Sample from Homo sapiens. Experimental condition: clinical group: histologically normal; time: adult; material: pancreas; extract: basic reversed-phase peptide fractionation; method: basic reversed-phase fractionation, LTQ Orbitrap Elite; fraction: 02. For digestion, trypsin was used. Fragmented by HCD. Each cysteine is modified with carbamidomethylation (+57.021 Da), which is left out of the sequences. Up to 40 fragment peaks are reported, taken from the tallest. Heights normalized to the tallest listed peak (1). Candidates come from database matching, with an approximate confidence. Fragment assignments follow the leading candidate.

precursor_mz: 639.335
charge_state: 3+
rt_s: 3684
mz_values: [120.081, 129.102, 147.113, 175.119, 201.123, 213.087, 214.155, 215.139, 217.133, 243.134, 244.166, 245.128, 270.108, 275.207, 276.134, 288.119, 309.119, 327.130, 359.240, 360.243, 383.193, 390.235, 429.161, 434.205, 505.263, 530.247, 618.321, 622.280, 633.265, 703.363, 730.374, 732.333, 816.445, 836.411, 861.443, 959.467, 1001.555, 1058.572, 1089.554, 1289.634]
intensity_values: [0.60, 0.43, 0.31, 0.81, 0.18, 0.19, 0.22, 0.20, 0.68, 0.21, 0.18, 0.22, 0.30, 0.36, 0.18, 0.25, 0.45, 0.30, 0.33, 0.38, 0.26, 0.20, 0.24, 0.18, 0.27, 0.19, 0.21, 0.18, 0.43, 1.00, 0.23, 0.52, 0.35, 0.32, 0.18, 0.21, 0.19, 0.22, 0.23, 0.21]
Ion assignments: y6 = 703.363 | y1-H2O = 129.102 | y2 = 275.207 | y7 = 816.445 | y1 = 147.113 | b3-H2O = 327.130 | internal SAE-H2O = 270.108 | y4 = 505.263 | internal SAE = 288.119 | internal PTN[+0.9840]D = 429.161 | y9 = 1058.572 | y3 = 390.235
Candidates:
#1 ESQISAEIELLPTN[+0.9840]DKK (highly likely, 90%)
Chemical formula: C82H138N20O32 | Calculated monoisotopic mass: 1914.9786 Da | Share of listed intensity explained: 34% | Bond coverage: 7 of 16 | Source protein: AP-2 complex subunit mu (AP2M1, Q96CW1) | Location: 363-379 | Organism: Homo sapiens